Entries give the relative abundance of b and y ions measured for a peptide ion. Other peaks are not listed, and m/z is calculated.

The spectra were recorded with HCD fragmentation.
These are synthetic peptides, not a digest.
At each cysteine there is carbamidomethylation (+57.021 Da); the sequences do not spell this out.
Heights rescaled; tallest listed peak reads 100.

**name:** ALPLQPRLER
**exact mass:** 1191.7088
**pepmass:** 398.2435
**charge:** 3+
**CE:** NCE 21
504.801   100 "y8²⁺" | 185.128   6 "b2" |
456.275   4 "y7²⁺" | 399.733   2 "y6²⁺" |
175.119   1 "y1" | 335.703   1 "y5²⁺" |
561.343   1 "y9²⁺" | 670.399   1 "y5" |
573.347   1 "y4" | 282.181   1 "b3"

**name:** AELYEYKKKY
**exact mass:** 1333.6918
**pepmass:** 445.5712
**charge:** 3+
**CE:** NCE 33
201.087   100 "b2" | 511.271   93 "y7²⁺" |
567.813   66 "y8²⁺" | 310.176   40 "y2" |
858.472   40 "y6" | 438.271   35 "y3" |
729.429   30 "y5" | 182.081   29 "y1" |
1021.535   23 "y7" | 429.740   23 "y6²⁺" |
566.366   21 "y4" | 365.218   18 "y5²⁺" |
632.335   14 "y9²⁺" | 314.171   5 "b3" |
283.687   1 "y4²⁺"

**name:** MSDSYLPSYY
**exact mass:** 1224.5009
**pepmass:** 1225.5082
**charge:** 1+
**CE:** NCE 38
345.145   100 "y2" | 529.229   43 "y4" |
219.080   40 "b2" | 182.081   38 "y1" |
334.107   35 "b3" | 421.139   31 "b4" |
432.177   11 "y3" | 642.313   5 "y5" |
584.202   4 "b5"

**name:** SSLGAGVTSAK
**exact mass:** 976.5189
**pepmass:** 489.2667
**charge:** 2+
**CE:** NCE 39
690.378   100 "y8" | 406.230   46 "y4" |
562.320   36 "y6" | 305.182   29 "y3" |
633.357   24 "y7" | 175.071   23 "b2" |
803.462   17 "y9" | 218.150   13 "y2" |
147.113   12 "y1" | 505.298   7 "y5" |
345.177   4 "b4" | 473.235   3 "b6" |
416.214   3 "b5" | 288.155   2 "b3" |
317.182   1 "y7²⁺" | 890.494   1 "y10"

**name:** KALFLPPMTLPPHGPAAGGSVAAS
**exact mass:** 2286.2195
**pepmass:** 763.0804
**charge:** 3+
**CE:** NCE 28
971.024   100 "b20²⁺" | 573.376   60 "b5" |
1020.559   48 "b21²⁺" | 1056.077   44 "b22²⁺" |
177.087   28 "y2" | 927.508   25 "b19²⁺" |
556.830   16 "b10²⁺" | 1112.654   15 "b10" |
106.050   11 "y1" | 670.429   10 "b6" |
460.292   10 "b4" | 870.487   8 "b17²⁺" |
500.288   8 "b9²⁺"

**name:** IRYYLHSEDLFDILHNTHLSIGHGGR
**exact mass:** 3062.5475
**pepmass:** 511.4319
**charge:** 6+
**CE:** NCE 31
589.285   100 "b9²⁺" | 429.222   53 "y12³⁺" |
467.251   41 "b7²⁺" | 467.254   41 "y9²⁺" |
466.916   35 "y13³⁺" | 645.828   31 "b10²⁺" |
776.875   29 "b12²⁺" | 483.242   28 "y5" |
542.953   23 "y15³⁺" | 683.358   19 "y7" |
289.162   18 "y3" | 574.800   15 "y11²⁺" |
342.183   14 "y7²⁺" | 596.319   13 "b4" |
596.326   13 "y6" | 643.329   13 "y12²⁺" |
709.403   13 "b5" | 398.725   11 "y8²⁺" |
423.735   11 "b6²⁺" | 504.611   10 "y14³⁺" |
242.125   9 "y5²⁺" | 213.614   9 "y4²⁺" |
426.221   8 "y4" | 531.772   7 "b8²⁺" |
591.976   7 "y16³⁺" | 699.871   6 "y13²⁺" |
796.442   5 "y8" | 517.778   5 "y10²⁺" |
298.663   5 "b4²⁺" | 298.667   5 "y6²⁺" |
846.462   5 "b6" | 719.362   3 "b11²⁺" |
383.535   3 "y11³⁺" | 833.417   2 "b13²⁺" |
175.119   2 "y1" | 270.192   2 "b2" |
311.836   2 "b7³⁺" | 311.839   2 "y9³⁺" |
1177.564   2 "b9" | 933.494   2 "b7" |
933.501   2 "y9" | 668.013   1 "y18³⁺" |
232.140   1 "y2" | 711.025   1 "b17³⁺" |
711.027   1 "y19³⁺" | 433.256   1 "b3" |
266.152   1 "y8³⁺" | 677.343   1 "b16³⁺" |
1034.549   1 "y10" | 639.328   1 "b15³⁺" |
756.413   1 "y14²⁺" | 1148.592   1 "y11" |
345.521   1 "y10³⁺" | 813.927   1 "y15²⁺" |
887.461   1 "y16²⁺" | 629.671   1 "y17³⁺" |
1290.648   1 "b10" | 889.959   1 "b14²⁺" |
1062.537   1 "b8" | 756.711   1 "b18³⁺" |
1066.034   1 "b17²⁺" | 1066.038   1 "y19²⁺" |
217.132   1 "b3²⁺"

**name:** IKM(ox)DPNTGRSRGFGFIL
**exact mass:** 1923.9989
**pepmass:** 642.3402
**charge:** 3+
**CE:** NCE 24
842.417   100 "y15²⁺" | 711.386   93 "y13²⁺" |
132.102   24 "y1" | 242.186   24 "b2" |
768.900   23 "y14²⁺" | 897.459   18 "b16²⁺" |
504.249   17 "b4" | 840.917   12 "b15²⁺" |
906.465   12 "y16²⁺" | 245.186   5 "y2" |
389.222   3 "b3" | 767.383   3 "b14²⁺"